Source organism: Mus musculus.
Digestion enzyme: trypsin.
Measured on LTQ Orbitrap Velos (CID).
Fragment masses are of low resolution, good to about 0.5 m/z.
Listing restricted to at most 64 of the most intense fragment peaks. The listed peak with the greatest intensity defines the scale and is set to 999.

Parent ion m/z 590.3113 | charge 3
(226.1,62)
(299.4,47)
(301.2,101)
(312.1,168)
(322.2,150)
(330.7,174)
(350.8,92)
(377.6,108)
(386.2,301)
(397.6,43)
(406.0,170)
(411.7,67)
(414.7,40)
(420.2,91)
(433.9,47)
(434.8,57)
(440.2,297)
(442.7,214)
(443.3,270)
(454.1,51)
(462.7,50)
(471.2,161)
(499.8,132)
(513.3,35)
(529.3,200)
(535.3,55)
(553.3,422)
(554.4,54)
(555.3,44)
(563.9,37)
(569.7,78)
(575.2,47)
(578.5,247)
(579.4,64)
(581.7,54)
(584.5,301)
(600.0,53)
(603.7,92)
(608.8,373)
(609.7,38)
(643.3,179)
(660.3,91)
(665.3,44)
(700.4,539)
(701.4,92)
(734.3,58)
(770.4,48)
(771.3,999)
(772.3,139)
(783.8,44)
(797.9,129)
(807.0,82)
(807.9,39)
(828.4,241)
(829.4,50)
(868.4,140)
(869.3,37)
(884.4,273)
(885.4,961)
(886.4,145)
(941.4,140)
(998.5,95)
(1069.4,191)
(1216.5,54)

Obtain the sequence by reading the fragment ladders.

The precursor has m/z 590.3113 and charge 3+, which gives a neutral mass of 1767.912 Da.

From a start of water plus a proton (19.018), the y ions read from the C-terminal end:
y2 312.1: +293.1 = maybe H + R; order not shown
y3 440.2: +128.1 = Q
y4 553.3: +113.1 = L/I
y5 700.4: +147.1 = F
y6 828.4: +128.0 = Q
y7 885.4: +57.0 = G
y8 998.5: +113.1 = L/I
Subtract the last y ion from the whole peptide (MH+): 770.4 = unidentified residues

The b ions, taken from the N-terminus, build up from a proton (1.007):
b1 301.2: +300.2 = A with the terminal +229.16
b2 529.3: +228.1 = C(+125.05)
b3 643.3: +114.0 = N
b4 771.3: +128.0 = Q
b5 884.4: +113.1 = L/I
b6 941.4: +57.0 = G
b7 1069.4: +128.0 = Q
b8 1216.5: +147.1 = F

That gives (+229.16)-AC(+125.05)NQLGQFLQ(293.1 Da); these steps do not settle the rest. Each L may be isoleucine.

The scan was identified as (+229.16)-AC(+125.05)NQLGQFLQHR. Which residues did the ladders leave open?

Gap 293.1 -> HR (293.160)
Total: 1767.904 Da calculated, 1767.912 Da from the precursor.

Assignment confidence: very strong, 99%
Fragment matches: 301.2 -> b1, 312.1 -> y2, 322.2 -> b3²⁺, 350.8 -> y5²⁺, 386.2 -> b4²⁺, 414.7 -> y6²⁺, 440.2 -> y3, 443.3 -> y7²⁺, 471.2 -> b6²⁺, 499.8 -> y8²⁺, 529.3 -> b2, 553.3 -> y4, 554.4 -> y4 iso1, 563.9 -> y9²⁺, 584.5 -> precursor-H2O³⁺, 608.8 -> b8²⁺, 643.3 -> b3, 665.3 -> b9²⁺, 700.4 -> y5, 701.4 -> y5 iso1, 771.3 -> b4, 772.3 -> b4 iso1, 797.9 -> b11²⁺, 828.4 -> y6, 829.4 -> y6 iso1, 868.4 -> y7-NH3, 869.3 -> y7-NH3 iso1, 884.4 -> b5, 885.4 -> y7, 886.4 -> y7 iso1, 941.4 -> b6, 998.5 -> y8, 1069.4 -> b7, 1216.5 -> b8